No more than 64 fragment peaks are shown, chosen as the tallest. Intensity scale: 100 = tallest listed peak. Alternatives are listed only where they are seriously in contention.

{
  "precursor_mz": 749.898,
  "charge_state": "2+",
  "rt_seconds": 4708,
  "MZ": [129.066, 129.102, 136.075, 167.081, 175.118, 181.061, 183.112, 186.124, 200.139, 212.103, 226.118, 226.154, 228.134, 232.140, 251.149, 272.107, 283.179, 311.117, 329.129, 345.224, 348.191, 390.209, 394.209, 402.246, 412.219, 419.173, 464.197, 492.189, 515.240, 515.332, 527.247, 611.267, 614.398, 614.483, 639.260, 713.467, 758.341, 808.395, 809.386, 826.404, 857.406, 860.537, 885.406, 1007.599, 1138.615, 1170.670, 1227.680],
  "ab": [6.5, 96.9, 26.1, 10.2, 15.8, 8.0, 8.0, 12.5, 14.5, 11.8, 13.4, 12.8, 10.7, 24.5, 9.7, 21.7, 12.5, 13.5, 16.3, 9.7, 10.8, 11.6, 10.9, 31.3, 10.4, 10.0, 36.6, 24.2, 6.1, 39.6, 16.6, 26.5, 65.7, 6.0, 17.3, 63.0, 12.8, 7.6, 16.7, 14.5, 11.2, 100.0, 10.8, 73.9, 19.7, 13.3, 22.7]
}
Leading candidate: C(+39.99)KGYFFVVLGIGR (confidence 75%)
Explained peaks:
y1 175.12
y2 232.14
y3 345.22
y4 402.25
y5 515.33
y6 614.40
y7 713.47
y8 860.54
y9 1007.60
y10 1170.67
y11 1227.68
b2 272.11
b3 329.13
b4 492.19
b5 639.26
b7 885.41
b3-H2O 311.12
a4 464.20
a5 611.27
a7 857.41
internal KG 186.12
internal GIG 228.13
Imm-Y 136.08

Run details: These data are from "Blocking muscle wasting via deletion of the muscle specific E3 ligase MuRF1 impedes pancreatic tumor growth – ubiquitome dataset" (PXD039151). Sample organism: Mus musculus. Conditions of this sample: material: tibialis anterior muscle (pooled); extract: diGly (K-ε-GG) ubiquitin remnant peptide enrichment. The enzyme used for digestion was trypsin. These are HCD spectra acquired on Orbitrap Fusion Lumos.